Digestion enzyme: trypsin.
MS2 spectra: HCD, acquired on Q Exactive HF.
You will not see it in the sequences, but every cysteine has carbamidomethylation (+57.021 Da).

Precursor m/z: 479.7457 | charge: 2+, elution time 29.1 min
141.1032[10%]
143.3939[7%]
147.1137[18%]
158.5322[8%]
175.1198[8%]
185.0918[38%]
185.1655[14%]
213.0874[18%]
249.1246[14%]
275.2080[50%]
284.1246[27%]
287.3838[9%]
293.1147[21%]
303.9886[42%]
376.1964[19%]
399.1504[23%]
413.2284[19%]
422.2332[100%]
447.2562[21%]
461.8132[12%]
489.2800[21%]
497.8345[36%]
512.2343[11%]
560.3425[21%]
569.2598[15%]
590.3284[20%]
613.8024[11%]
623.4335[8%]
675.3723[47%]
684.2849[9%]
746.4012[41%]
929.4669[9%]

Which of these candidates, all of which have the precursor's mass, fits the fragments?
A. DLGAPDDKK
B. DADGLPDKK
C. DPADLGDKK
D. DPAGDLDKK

DPADLGDKK, labeled C. For the b and y ions, the match counts are 5 for A, 5 for B, 13 for C and 9 for D.

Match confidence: confident, 99%
Identified fragments: y8++ (422.2332); y2 (275.2080); y6 (675.3723); y7 (746.4012); a2 (185.0918); b3 (284.1246); b4 (399.1504); y4 (447.2562); y5 (560.3425); y8-H2O++ (413.2284); y1 (147.1137); b2 (213.0874); b6 (569.2598); b5 (512.2343); b7 (684.2849)